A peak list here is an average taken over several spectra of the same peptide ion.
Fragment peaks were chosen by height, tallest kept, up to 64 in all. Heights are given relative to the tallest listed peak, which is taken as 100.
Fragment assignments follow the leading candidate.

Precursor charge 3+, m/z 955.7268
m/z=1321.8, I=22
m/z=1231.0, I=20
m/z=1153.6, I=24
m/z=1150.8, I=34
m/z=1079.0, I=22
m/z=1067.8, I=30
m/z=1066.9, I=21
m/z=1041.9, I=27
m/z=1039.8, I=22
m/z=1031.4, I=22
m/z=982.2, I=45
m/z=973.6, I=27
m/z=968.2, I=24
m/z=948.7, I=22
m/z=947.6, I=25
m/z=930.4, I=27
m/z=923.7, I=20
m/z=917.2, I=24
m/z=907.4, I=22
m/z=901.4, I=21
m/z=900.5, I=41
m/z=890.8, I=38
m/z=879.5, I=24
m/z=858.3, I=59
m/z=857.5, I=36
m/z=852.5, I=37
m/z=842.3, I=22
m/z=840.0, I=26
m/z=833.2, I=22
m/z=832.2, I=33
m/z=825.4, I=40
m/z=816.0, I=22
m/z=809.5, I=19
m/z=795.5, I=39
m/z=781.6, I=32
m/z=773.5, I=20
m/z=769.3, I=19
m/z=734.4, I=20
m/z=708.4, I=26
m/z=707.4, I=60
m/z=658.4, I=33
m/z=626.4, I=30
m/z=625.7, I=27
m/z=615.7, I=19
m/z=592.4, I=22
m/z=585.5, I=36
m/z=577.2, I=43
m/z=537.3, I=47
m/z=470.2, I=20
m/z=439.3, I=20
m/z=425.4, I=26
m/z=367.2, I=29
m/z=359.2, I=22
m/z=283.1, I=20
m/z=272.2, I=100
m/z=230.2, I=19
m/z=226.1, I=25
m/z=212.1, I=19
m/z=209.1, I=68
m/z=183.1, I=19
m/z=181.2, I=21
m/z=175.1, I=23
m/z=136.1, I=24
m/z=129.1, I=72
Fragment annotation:
y1 +R 175.1
y7 658.4
y8 +H 795.5
y9 +G 852.5
y17^2+ 890.8
y19^2+ +S(ph)D 1031.4
b2 +AH 209.1
b4 +GT 367.2
b6 +AV 537.3
b8 +GL 707.4
a2 181.2
b8 M+1 708.4
What it could be:
* AHGTAVGLPS(ph)DDDMGNS(ph)EVGHNALGAGR, 0.90
Cleavages seen: 10 of 27
Organism: Zea mays
Residues the ladder does not order: A1-H2, G3-T4, A5-V6, G7-L8, S10-D11, D12-V19, N22-G27

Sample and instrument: Organism of origin: Zea mays. Fragment ions were generated by HCD. The fragment scans are low resolution (about ±0.5 m/z).